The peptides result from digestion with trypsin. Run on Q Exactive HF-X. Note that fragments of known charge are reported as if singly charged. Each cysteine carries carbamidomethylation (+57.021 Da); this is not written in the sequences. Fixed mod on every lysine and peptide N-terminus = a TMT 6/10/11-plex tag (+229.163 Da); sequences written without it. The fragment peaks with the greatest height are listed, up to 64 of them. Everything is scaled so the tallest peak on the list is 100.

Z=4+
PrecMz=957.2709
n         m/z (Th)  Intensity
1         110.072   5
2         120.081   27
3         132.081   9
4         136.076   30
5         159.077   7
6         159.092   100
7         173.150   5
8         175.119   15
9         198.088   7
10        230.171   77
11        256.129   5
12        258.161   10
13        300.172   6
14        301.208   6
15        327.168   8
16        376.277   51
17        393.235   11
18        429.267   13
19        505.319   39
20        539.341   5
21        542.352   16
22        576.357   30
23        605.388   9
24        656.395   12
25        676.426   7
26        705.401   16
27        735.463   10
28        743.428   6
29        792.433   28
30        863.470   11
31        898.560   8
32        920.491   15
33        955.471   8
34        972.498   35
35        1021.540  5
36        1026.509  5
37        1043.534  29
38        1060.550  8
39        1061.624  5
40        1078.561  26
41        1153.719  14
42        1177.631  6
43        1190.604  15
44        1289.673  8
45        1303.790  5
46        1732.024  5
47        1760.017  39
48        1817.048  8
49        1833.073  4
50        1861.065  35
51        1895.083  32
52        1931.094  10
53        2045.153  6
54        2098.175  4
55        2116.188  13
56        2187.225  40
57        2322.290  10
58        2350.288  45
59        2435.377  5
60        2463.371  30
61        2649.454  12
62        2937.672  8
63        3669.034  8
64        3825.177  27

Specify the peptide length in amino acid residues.
The peptide has 31 residues.

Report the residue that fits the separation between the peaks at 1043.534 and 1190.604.
That is a gap of 147.070, so it matches phenylalanine (F) (residue mass 147.068).

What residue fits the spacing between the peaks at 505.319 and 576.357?
The observed gap, 71.038, agrees with the residue mass of alanine (A), 71.037.

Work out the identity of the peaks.
F immonium at 120.081, Y immonium at 136.076, SA internal at 159.077, W immonium at 159.092, tag ion at 230.171, PSA internal at 256.129, LW internal at 300.172, b1 at 301.208, PSAA internal at 327.168, y1 at 376.277, b3 at 429.267, y2 at 505.319, b4 at 542.352, y3 at 576.357, b5 at 656.395, y4 at 705.401, b6 at 743.428, y5 at 792.433, y6 at 863.470, y7 at 920.491, b8-NH3 at 955.471, b8 at 972.498, y8 at 1021.540, b9-NH3 at 1026.509, b9 at 1043.534, y9-H2O at 1060.550, y9 at 1078.561, y10 at 1177.631, b10 at 1190.604, b11 at 1289.673, a13 at 1732.024, b13 at 1760.017, a14 at 1833.073, b14 at 1861.065, b16 at 2045.153, b17-H2O at 2098.175, b17 at 2116.188, b18 at 2187.225, a19 at 2322.290, b19 at 2350.288, a20 at 2435.377, b20 at 2463.371, b21 at 2649.454

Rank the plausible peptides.
AGALNSNDAFVLKTPSAAYLWVGTGASEAEK
How sure: almost certain, 99%